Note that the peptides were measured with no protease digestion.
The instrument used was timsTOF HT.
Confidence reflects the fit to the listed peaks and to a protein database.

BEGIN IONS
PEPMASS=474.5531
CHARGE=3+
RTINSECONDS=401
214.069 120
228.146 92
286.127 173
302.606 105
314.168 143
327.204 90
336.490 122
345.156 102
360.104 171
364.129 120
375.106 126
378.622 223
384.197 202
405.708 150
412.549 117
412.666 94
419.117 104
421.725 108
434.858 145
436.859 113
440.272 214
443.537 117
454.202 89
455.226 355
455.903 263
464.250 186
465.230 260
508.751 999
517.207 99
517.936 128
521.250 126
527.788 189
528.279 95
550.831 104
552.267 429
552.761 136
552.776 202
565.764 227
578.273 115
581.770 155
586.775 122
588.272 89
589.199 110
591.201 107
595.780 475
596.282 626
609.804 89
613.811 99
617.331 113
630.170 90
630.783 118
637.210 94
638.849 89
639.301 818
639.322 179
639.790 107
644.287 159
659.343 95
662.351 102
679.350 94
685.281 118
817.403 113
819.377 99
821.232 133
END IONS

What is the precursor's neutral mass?
Taking the proton mass 1.00728 off the m/z and then multiplying by 3 gives 1420.637 Da.

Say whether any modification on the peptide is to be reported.
No, there is none to report.

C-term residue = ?
F (phenylalanine).

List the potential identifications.
  GSSSSSSYGSGRRF (almost certain)

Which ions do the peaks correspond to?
{"y7²⁺": 421.725, "y8²⁺": 465.230, "y9²⁺": 508.751, "y10²⁺": 552.267, "y11-H2O²⁺": 586.775, "y11²⁺": 595.780, "y11²⁺ isotope": 596.282, "y12-NH3²⁺": 630.783, "y12²⁺": 639.301, "y6": 679.350}